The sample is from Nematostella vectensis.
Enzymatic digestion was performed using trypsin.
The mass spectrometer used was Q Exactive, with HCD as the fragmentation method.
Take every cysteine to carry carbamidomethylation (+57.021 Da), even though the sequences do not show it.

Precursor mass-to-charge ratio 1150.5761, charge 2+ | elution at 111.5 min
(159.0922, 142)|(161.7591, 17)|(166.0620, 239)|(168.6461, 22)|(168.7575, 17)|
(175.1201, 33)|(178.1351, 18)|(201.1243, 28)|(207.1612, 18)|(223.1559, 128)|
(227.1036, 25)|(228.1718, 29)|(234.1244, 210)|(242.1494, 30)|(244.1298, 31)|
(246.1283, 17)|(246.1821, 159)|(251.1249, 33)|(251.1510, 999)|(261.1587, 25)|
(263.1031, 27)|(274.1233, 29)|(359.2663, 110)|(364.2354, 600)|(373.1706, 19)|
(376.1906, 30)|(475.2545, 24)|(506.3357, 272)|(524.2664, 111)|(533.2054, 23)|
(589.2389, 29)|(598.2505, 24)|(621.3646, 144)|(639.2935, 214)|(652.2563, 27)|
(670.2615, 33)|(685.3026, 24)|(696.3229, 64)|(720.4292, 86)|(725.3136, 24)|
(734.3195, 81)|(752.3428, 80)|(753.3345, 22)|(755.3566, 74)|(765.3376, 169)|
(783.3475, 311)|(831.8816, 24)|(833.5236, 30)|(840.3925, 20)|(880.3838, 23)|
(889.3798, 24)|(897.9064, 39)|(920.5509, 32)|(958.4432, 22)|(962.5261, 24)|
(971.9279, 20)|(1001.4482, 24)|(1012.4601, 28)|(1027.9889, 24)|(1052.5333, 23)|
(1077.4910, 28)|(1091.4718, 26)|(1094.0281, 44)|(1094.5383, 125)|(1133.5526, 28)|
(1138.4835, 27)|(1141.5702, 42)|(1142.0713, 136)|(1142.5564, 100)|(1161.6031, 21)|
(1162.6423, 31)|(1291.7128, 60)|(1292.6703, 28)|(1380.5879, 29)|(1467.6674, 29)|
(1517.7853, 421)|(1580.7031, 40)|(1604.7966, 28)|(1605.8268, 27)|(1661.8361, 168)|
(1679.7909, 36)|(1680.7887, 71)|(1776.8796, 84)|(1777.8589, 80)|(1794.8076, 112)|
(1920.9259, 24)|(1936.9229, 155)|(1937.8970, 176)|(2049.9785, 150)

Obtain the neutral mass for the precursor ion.
Take the m/z, subtract 1.00728, multiply what remains by 2, and you get 2299.138 Da.

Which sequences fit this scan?
IHICDGSPEENQSLVDFLVK (confidence 99%)

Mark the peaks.
201.1243 [internal-SL]; 223.1559 [a2]; 227.1036 [internal-PE]; 228.1718 [y2-H2O]; 246.1283 [internal-IC-CO]; 246.1821 [y2]; 251.1510 [b2]; 261.1587 [internal-FL]; 263.1031 [internal-DF]; 274.1233 [internal-IC]; 359.2663 [y3]; 364.2354 [b3]; 376.1906 [internal-DFL]; 475.2545 [internal-LVDF]; 506.3357 [y4]; 524.2664 [b4]; 598.2505 [internal-PEENQ]; 621.3646 [y5]; 639.2935 [b5]; 696.3229 [b6]; 720.4292 [y6]; 725.3136 [b13-H2O++]; 734.3195 [b13++]; 755.3566 [a7]; 765.3376 [b7-H2O]; 783.3475 [b7]; 831.8816 [b15-NH3++]; 833.5236 [y7]; 840.3925 [b15++]; 880.3838 [b8]; 889.3798 [b16-NH3++]; 897.9064 [b16++]; 920.5509 [y8]; 1027.9889 [b18++]; 1094.0281 [y19++]; 1138.4835 [b10]; 1141.5702 [precursor-H2O++]; 1142.0713 [precursor-NH3++]; 1162.6423 [y10]; 1291.7128 [y11]; 1380.5879 [b12]; 1517.7853 [y13]; 1580.7031 [b14]; 1604.7966 [y14]; 1661.8361 [y15]; 1679.7909 [b15]; 1680.7887 [b15 iso1]; 1776.8796 [y16]; 1794.8076 [b16]; 1936.9229 [y17]; 2049.9785 [y18]

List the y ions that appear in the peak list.
y2, y3, y4, y5, y6, y7, y8, y10, y11, y13, y14, y15, y16, y17, y18 and y19.

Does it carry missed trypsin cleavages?
Count: 0.

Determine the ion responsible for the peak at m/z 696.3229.
For m/z 696.3229, the assignment is b6: the first 6 residues (IHICDG), charge 1+.

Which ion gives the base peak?
That's b2 at m/z 251.1510, in other words the first 2 residues (IH), charge 1+.